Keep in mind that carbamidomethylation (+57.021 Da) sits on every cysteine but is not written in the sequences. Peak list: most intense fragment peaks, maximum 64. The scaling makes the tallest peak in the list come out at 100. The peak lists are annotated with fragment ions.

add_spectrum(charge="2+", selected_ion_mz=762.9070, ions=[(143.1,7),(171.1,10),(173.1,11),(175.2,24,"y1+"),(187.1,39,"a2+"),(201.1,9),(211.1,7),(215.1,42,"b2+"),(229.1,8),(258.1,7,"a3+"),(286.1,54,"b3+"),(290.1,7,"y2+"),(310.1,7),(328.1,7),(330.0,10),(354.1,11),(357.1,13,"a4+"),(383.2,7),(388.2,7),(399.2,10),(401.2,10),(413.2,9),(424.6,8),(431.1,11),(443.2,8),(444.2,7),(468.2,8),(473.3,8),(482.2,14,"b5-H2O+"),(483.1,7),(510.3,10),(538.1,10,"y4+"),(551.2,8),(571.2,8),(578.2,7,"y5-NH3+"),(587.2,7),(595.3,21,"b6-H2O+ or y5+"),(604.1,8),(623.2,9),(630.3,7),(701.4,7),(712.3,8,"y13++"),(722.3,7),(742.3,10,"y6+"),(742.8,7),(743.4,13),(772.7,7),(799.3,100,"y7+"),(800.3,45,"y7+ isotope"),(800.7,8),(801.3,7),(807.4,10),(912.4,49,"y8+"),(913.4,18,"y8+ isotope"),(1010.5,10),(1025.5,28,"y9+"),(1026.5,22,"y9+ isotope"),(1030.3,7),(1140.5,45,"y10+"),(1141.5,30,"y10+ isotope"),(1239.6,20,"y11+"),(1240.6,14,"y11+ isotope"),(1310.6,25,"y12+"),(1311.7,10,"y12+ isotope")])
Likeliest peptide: TLAVDLLGFGFTDR
Chance of being right: 0.99
PTMs: none
Chemical formula: C70H109N17O21
Cleavages seen: 11 of 13
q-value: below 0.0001
Source protein: Alpha/beta hydrolase fold (Tery_3023, Q10ZZ8)
Organism: Trichodesmium erythraeum
Precursor neutral mass: 1523.799 Da

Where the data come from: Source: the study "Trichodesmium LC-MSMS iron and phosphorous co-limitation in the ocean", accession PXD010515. Sample organism: Trichodesmium erythraeum IMS101. Sample details: strain: IMS101. Proteins were digested with trypsin. Analysis was carried out on Orbitrap Fusion. Fragment m/z values are accurate only to about 0.5.